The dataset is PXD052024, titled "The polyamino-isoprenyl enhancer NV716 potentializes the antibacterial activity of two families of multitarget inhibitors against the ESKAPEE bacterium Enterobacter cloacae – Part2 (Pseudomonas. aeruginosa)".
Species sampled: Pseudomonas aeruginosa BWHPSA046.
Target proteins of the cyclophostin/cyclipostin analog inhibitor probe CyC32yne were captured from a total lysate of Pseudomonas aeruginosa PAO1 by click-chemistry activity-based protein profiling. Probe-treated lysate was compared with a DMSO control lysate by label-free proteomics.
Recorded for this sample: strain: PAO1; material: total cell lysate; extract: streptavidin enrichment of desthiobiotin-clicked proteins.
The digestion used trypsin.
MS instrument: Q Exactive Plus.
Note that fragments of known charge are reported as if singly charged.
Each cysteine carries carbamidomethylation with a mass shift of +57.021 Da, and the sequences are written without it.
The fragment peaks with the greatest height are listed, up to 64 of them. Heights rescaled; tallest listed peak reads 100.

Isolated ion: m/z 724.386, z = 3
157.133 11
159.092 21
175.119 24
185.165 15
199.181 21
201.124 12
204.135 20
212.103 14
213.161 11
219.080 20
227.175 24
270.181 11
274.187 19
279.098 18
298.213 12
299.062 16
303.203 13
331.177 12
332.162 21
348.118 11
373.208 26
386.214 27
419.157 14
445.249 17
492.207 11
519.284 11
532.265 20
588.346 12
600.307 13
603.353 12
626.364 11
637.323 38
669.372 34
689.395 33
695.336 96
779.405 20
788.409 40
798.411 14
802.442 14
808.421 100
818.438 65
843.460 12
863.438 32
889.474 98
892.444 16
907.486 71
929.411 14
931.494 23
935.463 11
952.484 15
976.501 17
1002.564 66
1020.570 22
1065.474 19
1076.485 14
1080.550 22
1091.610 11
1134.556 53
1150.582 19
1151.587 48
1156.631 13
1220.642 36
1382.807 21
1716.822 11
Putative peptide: GTDHLLSGK[+43.0058]QALVIGYGDVGK (0.40)
Explained peaks: y2 at 204.135; y3 at 303.203; y7 at 695.336; y8 at 808.421; y9 at 907.486; y10 at 1020.570; y11 at 1091.610; b6 at 637.323; b9 at 952.484; b10 at 1080.550; b11 at 1151.587; y9-H2O at 889.474; y9-H2O(2+) at 445.249; y10-H2O at 1002.564; b9-NH3 at 935.463; b10-NH3(2+) at 532.265; b11-NH3 at 1134.556; int. LV-CO at 185.165; int. LL-CO at 199.181; int. LS at 201.124; int. LV at 213.161; int. LL at 227.175; int. VIG at 270.181